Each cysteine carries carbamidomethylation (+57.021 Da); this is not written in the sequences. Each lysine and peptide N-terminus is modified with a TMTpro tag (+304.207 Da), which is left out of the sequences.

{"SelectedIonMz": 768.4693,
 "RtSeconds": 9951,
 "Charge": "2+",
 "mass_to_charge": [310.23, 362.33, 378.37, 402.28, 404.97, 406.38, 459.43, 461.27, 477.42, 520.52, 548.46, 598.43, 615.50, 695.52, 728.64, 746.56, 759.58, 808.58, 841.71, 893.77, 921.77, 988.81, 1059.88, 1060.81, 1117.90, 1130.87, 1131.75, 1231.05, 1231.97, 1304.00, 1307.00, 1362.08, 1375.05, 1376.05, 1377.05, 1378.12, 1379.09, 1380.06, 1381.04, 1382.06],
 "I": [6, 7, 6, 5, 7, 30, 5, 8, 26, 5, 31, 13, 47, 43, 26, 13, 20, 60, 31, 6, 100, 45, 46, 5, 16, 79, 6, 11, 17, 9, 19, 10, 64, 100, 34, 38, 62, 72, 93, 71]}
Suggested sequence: TAAFLLPVIMR
Est. probability: 0.99
Modifications: only the fixed ones; Calculated mass: 1534.9230 Da; Precursor mass error: +0.7 ppm; Protein match: Probable ATP-dependent RNA helicase DDX59 (DDX59, Q5T1V6); Location: 254-264; Measured neutral mass: 1534.924 Da
What each peak is: a1 (378.37), y3-NH3 (402.28), b1 (406.38), b2-H2O (459.43), b2 (477.42), a3 (520.52), b3 (548.46), y5-NH3 (598.43), y5 (615.50), b4 (695.52), y6 (728.64), parent-H2O++ (759.58), b5 (808.58), y7 (841.71), a6 (893.77), b6 (921.77), y8 (988.81), y9 (1059.88), y9 isotope (1060.81), b8 (1117.90), y10 (1130.87), y10 isotope (1131.75), b9 (1231.05), b10 (1362.08)

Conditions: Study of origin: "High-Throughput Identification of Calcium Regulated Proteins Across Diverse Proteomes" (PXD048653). The origin of the sample is Homo sapiens. Experimental condition: strain: HEK293T; material: cell lysate, soluble fraction after heating; treatment: thermal gradient 42-62 °C (PISA). The peptides result from digestion with trypsin. Acquisition: CID on Orbitrap Eclipse. Fragment m/z values are accurate only to about 0.5.